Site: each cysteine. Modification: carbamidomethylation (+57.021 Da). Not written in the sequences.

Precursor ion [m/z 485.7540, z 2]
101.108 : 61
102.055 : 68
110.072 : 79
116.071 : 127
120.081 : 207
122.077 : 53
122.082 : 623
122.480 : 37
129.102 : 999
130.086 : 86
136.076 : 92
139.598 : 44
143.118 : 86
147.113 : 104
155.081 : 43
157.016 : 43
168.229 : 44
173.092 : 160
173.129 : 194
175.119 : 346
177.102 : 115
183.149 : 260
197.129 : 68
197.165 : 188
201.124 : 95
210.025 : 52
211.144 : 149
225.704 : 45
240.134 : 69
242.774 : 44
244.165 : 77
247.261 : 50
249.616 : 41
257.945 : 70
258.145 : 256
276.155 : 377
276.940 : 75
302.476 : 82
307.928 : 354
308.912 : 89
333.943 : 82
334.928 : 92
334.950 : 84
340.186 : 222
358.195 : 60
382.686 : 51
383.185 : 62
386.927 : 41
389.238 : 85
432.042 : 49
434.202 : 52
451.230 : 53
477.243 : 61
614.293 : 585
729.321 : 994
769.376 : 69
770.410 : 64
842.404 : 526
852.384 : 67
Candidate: KIDYFER - 0.99
Chemical formula: C45H67N11O13
Mass error: +1.5 ppm
Share of listed intensity explained: 35%
Protein match: Eukaryotic translation initiation factor 3 subunit A (EIF3A, Q14152)
Protein positions: 694-700
Measured neutral mass: 969.493 Da
Interpreted peaks:
ion	m/z
y5+	729.321
y4+	614.293
y6+	842.404
y1+	175.119
b3-NH3+	340.186
immonium F	120.081
immonium Y	136.076
immonium E	102.055
a1+	101.108
parent-NH3++	477.243
y3+	451.230
y3-NH3+	434.202

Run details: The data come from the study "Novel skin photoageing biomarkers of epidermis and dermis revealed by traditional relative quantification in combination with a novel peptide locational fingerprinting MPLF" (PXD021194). Sample from Homo sapiens. Digested with trypsin. The measurements were made on Q Exactive.